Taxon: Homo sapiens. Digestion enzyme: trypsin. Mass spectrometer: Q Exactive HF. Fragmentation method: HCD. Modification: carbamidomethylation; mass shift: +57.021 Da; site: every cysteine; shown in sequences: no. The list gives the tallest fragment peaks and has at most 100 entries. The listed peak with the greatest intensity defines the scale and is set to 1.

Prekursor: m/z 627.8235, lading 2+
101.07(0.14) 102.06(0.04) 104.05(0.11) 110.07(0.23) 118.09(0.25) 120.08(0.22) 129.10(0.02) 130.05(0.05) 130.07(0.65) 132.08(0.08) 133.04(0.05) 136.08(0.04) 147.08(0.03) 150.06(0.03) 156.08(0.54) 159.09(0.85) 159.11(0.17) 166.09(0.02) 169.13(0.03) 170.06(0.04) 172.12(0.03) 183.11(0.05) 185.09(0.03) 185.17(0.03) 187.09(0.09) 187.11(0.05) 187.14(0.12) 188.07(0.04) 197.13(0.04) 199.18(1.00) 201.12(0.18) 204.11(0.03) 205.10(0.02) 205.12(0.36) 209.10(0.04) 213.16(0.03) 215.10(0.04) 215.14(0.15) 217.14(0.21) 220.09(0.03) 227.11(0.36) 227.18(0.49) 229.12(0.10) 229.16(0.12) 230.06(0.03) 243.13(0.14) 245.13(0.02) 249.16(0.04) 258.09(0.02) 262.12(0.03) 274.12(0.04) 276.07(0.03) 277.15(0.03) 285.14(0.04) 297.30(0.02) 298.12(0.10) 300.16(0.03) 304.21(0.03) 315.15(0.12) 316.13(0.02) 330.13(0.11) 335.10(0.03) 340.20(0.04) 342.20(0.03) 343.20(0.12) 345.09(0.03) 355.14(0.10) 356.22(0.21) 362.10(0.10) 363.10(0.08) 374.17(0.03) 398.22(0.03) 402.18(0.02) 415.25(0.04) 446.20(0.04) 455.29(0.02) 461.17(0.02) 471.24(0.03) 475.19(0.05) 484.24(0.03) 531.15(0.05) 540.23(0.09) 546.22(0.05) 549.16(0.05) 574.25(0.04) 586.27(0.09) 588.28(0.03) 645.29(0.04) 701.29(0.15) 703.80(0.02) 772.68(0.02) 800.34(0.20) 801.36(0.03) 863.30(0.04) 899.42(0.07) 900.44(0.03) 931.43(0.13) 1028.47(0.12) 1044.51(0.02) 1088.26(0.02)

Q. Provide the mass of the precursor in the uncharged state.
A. A neutral mass of 1253.632 Da follows from (m/z − 1.00728) × 2.

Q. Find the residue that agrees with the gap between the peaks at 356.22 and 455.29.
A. Gap of 99.07 observed, consistent with residue mass 99.07 for valine (V).

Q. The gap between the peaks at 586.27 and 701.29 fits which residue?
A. Here the gap is 115.02, a match for aspartate (D) with its residue mass of 115.03.

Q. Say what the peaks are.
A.
156.08	y1
227.11	y2
340.20	y3
471.24	y4
586.27	y5
701.29	y6
899.42	y8
1028.47	y9
227.18	b2
356.22	b3
455.29	b4
209.10	y2-H2O
199.18	a2
330.13	internal VDD
342.20	internal LEV
362.10	internal DDM
461.17	internal VDDM
475.19	internal DDML
102.06	Imm-E
104.05	Imm-M
110.07	Imm-H

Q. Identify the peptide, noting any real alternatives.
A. LLEVVDDMLAH - 0.99